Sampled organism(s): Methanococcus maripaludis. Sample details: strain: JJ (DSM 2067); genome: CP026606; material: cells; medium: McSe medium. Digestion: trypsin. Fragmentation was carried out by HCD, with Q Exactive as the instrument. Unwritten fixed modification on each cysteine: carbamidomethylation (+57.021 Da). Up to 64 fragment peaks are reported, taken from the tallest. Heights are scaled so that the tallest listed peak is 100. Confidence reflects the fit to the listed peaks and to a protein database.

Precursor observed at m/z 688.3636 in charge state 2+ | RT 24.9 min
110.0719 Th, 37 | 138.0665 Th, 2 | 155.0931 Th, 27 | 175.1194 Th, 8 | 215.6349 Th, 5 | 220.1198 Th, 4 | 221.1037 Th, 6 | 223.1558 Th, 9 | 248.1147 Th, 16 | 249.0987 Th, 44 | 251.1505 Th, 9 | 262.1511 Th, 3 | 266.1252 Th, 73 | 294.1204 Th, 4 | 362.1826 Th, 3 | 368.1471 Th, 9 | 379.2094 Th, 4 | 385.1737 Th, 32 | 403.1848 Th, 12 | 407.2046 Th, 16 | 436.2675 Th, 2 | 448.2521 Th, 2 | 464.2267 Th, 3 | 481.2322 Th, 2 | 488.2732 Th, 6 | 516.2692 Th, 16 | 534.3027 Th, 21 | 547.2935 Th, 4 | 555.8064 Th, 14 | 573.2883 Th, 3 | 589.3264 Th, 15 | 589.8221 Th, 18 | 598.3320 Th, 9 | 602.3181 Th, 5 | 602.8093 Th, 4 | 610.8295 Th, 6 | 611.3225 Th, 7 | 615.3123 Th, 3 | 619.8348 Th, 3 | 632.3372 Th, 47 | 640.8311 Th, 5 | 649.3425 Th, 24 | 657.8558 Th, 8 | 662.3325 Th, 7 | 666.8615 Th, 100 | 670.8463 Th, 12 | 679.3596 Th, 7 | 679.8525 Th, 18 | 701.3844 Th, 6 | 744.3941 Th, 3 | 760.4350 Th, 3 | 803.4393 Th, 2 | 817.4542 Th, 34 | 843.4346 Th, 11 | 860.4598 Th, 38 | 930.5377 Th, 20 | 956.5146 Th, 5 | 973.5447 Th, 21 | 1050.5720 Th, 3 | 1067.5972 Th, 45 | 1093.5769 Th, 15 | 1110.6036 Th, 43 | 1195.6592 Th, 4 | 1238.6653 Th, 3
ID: HQHIGK(+43.01)PSSVSR
Estimated confidence: about even, 45%
Runners-up: HQHLGK(+43.01)PSSVSR (about even, 45%)
Leucine and isoleucine cannot be told apart here.
Fragment ions under the best match:
110.0719	immonium H
175.1194	y1
223.1558	HI-CO internal
248.1147	b2-H2O
249.0987	b2-NH3
251.1505	HI internal
262.1511	y2
266.1252	b2
379.2094	QHI internal
385.1737	b3-H2O
403.1848	b3
448.2521	y4
488.2732	a4
516.2692	b4
547.2935	y10-NH3++
555.8064	y10++
573.2883	b5
610.8295	y11-H2O++
611.3225	y11-NH3++
615.3123	y6-NH3
619.8348	y11++
632.3372	y6
679.3596	parent-H2O++
679.8525	parent-NH3++
744.3941	b6
803.4393	y7
843.4346	y8-NH3
860.4598	y8
956.5146	y9-NH3
973.5447	y9
1093.5769	y10-NH3
1110.6036	y10
1238.6653	y11